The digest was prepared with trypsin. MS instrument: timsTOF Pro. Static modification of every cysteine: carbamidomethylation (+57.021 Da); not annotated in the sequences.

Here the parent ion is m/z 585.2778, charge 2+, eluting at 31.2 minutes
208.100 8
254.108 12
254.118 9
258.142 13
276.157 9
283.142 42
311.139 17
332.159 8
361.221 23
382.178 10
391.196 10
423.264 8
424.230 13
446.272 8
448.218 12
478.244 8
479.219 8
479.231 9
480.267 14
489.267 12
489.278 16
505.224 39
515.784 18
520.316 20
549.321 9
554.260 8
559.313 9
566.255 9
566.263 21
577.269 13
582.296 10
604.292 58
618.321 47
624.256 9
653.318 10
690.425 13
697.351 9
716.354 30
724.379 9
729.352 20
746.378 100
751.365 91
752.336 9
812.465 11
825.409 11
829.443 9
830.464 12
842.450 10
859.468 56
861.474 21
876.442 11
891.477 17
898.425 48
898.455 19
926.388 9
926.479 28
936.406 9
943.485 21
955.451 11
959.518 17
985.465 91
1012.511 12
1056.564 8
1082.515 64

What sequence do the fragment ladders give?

With a charge of 2+, the precursor at m/z 585.2778 amounts to 1168.541 Da as a neutral molecule.

The y series is read from the C-terminus and starts from water plus a proton (19.018):
y2 276.157: +257.139 = a gap that could be E + K, or R + T
y4 505.224: +229.067 = a gap that could be D + N
y5 604.292: +99.068 = V
y6 751.365: +147.073 = F
y7 898.425: +147.060 = F
y8 985.465: +87.040 = S
y9 1082.515: +97.050 = P
The last y ion falls 87.03 short of MH+, which corresponds to S

Sequence with mass gaps: SPSFFV<229.067><257.139>.

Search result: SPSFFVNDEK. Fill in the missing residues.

- ND: calculated 229.070, observed 229.067
- EK: calculated 257.138, observed 257.139
Its calculated mass is 1168.540 Da, and the precursor gives 1168.541.

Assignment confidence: 99%
Peaks accounted for: [(751.365, "y6"), (985.465, "y8"), (1082.515, "y9"), (604.292, "y5"), (898.425, "y7"), (505.224, "y4"), (566.263, "b5"), (258.142, "y2-H2O"), (382.178, "int SFF"), (479.231, "int PSFF"), (254.118, "b3-H2O"), (276.157, "y2"), (332.159, "int PSF")]